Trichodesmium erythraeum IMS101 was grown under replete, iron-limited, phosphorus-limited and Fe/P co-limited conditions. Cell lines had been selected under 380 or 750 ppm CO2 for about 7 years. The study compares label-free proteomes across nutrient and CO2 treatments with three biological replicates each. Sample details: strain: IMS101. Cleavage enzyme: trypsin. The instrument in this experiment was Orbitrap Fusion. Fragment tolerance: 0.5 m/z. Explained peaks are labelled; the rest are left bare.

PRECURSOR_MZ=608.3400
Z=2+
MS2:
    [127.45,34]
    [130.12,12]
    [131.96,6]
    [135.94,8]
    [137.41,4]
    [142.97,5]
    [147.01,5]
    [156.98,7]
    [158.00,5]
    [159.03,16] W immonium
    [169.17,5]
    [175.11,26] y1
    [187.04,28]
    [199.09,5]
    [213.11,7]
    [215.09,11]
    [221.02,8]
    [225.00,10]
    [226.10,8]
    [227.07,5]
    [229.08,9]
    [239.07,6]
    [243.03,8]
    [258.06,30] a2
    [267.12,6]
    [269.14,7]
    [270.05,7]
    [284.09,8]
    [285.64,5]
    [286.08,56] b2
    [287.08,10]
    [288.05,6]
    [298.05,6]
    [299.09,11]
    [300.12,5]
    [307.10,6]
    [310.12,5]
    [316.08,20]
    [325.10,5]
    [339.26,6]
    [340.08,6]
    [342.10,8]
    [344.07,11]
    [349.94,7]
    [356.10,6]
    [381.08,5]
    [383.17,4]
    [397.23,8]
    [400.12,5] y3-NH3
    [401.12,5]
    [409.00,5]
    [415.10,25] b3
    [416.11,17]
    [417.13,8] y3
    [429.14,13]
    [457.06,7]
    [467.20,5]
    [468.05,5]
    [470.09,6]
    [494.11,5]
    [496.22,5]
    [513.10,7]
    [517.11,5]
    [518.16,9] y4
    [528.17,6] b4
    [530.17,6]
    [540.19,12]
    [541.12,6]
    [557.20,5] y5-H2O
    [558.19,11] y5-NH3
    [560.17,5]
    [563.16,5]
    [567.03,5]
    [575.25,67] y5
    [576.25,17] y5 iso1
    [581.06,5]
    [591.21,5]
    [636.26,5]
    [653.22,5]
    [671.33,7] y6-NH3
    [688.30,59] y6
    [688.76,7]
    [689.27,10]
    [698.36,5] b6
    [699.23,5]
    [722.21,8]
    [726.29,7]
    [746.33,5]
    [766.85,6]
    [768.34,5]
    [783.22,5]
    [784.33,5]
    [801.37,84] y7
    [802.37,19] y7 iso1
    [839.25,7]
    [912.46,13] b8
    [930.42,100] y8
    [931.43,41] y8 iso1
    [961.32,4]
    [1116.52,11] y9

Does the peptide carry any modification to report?
No reportable modification.

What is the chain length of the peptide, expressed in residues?
10 residues.

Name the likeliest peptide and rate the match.
VWEILGTIER
Certainty: confident

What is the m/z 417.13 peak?
The annotation at m/z 417.13 is y3, which stands for the last 3 residues (IER), charge 1+.